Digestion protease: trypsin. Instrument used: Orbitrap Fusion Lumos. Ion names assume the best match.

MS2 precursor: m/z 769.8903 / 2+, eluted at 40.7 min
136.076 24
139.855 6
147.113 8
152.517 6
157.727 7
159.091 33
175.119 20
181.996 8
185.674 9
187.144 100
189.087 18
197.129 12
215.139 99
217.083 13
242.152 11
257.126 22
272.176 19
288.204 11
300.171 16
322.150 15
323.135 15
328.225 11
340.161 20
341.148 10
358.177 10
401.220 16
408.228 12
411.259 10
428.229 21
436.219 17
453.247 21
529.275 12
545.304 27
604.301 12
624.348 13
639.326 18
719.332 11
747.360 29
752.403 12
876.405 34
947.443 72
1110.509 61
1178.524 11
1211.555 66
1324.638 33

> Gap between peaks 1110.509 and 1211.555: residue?
The step is 101.046; threonine (T) has residue mass 101.048 and matches it.

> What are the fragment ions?
- 136.08: Imm-Y
- 175.12: y1
- 187.14: a2
- 189.09: internal-ES-CO
- 197.13: b2-H2O
- 215.14: b2
- 217.08: internal-ES
- 288.20: y2
- 328.23: b3
- 411.26: b4-H2O
- 545.30: y4
- 747.36: y6
- 876.41: y7
- 947.44: y8
- 1110.51: y9
- 1211.56: y10
- 1324.64: y11

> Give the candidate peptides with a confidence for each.
* TIITYAESDQELR: 99%

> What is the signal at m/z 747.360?
That peak, m/z 747.360, is y6: the last 6 residues (SDQELR), charge 1+.